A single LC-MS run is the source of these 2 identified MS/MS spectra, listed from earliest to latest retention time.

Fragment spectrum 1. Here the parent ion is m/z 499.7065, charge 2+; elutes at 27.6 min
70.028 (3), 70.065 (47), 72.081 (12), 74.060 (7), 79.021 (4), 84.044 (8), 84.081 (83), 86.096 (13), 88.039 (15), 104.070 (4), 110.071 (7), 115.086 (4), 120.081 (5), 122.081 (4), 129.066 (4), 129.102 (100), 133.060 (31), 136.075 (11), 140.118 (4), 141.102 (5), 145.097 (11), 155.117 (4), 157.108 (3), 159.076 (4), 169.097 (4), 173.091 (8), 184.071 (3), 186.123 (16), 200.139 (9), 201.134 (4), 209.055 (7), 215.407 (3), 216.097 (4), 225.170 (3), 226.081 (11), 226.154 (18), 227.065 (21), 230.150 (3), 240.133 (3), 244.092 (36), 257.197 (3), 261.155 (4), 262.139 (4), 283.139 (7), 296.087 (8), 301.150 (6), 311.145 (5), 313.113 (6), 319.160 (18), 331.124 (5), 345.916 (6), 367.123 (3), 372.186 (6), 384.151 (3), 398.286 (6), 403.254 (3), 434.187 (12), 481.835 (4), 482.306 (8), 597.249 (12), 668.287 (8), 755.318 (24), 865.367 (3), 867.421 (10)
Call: DQSAYDGKD - 99%
Error: -0.4 ppm
Explained peaks: 84.044 is imm(Q-17); 84.081 is imm(K-17); 88.039 is a1; 136.075 is imm(Y); 216.097 is a2; 226.081 is b2-18; 227.065 is b2-17; 244.092 is b2; 262.139 is y2; 301.150 is y3-18; 313.113 is b3-18; 319.160 is y3; 331.124 is b3; 384.151 is b4-18; 434.187 is y4; 597.249 is y5; 668.287 is y6; 755.318 is y7; 865.367 is b8

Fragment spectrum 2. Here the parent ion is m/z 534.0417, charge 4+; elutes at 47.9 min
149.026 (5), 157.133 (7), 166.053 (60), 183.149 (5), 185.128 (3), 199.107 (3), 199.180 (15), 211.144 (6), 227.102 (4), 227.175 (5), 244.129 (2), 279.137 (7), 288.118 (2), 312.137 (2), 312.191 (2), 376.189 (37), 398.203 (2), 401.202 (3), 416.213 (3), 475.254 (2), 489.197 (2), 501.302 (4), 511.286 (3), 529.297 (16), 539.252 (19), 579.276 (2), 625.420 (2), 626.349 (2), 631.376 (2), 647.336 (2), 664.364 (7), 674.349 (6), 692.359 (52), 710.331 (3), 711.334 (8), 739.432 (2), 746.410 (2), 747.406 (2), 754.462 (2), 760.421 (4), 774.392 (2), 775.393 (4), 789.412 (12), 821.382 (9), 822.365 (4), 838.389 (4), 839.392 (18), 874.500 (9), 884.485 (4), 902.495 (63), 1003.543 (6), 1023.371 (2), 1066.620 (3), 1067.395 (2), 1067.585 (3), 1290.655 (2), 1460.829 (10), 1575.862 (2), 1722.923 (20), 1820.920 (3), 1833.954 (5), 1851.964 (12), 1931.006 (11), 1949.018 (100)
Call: ALPEFDGKRFQNVAKEGVK - 90%
Error: -0.1 ppm
Explained peaks: 157.133 is a2; 185.128 is b2; 489.197 is internal PEFD; 631.376 is y6; 1460.829 is y13; 1575.862 is y14; 1722.923 is y15; 1833.954 is y16-18; 1851.964 is y16; 1931.006 is y17-18; 1949.018 is y17
Probably mixed in: KSAEIYPIM[Oxidation] [z=2] - 166.053 is y1; 279.137 is y2; 376.189 is y3; 416.213 is b4; 529.297 is b5; 539.252 is y4; 692.359 is b6; 789.412 is b7; 902.495 is b8

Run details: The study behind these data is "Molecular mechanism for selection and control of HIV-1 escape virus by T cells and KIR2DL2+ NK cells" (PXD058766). The study's record names Homo sapiens and Human immunodeficiency virus 1. The sample: strain: CD4.221-C*12:02; material: B lymphoblastoid cells; treatment: HIV-1 NL4-3 infection; genotype: virus wild type; time: 3 days post infection; extract: HLA class I peptides (W6/32 immunoprecipitation); fraction: odd fraction pool. The analysis was done without digesting the sample with a protease. The mass spectrometer used for acquisition was Q Exactive HF.